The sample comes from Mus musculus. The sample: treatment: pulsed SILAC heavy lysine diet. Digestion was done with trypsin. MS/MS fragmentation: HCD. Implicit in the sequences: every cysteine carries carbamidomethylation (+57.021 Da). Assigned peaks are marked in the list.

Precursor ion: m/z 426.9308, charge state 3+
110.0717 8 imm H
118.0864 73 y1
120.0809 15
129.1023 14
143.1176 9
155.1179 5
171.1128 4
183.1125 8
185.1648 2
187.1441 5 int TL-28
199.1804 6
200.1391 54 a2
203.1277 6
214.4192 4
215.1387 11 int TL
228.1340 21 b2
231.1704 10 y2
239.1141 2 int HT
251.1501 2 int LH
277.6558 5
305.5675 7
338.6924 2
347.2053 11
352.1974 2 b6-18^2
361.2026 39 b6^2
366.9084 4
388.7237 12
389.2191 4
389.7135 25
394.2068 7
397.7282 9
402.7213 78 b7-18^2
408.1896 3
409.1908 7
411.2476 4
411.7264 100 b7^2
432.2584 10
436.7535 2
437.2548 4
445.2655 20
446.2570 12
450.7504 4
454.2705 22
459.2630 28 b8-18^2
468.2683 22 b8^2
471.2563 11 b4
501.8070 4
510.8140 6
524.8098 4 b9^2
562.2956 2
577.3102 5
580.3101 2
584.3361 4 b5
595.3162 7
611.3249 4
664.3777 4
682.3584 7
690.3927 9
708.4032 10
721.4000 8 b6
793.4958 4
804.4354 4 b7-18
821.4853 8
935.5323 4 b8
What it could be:
  NLKDLHTLILV: 99%
Chemical formula: C59H103N15O16; Matched intensity: 60%; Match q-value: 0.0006; Measured neutral mass: 1277.771 Da; Termini: one end was not made by the enzyme; Order not shown by the fragments: N1-L2, K3-D4